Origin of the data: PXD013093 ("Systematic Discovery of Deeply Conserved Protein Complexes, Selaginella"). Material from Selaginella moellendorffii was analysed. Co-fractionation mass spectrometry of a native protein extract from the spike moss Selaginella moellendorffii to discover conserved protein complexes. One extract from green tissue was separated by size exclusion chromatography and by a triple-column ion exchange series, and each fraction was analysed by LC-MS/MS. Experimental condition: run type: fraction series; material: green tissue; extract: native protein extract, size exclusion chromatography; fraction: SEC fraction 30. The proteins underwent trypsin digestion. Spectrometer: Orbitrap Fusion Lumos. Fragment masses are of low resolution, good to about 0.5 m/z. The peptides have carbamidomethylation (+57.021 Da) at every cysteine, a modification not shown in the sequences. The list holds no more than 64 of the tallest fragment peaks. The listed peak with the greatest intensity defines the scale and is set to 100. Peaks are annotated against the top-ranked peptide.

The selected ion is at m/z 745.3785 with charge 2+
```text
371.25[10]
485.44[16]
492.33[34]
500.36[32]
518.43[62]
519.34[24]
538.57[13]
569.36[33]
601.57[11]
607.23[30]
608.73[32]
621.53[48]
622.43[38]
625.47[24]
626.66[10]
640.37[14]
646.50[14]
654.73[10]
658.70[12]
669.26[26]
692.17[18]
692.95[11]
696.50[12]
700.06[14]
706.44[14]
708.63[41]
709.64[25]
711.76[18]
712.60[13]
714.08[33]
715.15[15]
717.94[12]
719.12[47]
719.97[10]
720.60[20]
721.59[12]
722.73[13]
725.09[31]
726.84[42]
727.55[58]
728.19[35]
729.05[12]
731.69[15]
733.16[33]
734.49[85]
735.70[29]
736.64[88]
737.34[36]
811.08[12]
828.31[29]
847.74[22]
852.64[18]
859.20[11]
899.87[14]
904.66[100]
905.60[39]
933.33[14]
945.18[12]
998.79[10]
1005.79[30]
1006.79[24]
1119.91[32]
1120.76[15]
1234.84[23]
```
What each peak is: 371.25 (b_4), 485.44 (b_5), 492.33 (y_4), 569.36 (b_6-NH3), 621.53 (y_5), 625.47 (b_7-H2O), 626.66 (b_7-H2O 13C), 734.49 (y_6), 736.64 (p-H2O++), 847.74 (y_7), 852.64 (b_9-NH3), 904.66 (y_8), 905.60 (y_8 13C), 998.79 (b_10), 1005.79 (y_9), 1006.79 (y_9 13C), 1119.91 (y_10), 1120.76 (y_10 13C), 1234.84 (y_11)
Best candidate: VGVDNTGLLESTER (high)
PTMs: none; Intensity explained: 39%; Bonds covered: 8 of 13; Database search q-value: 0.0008; Measured neutral mass: 1488.742 Da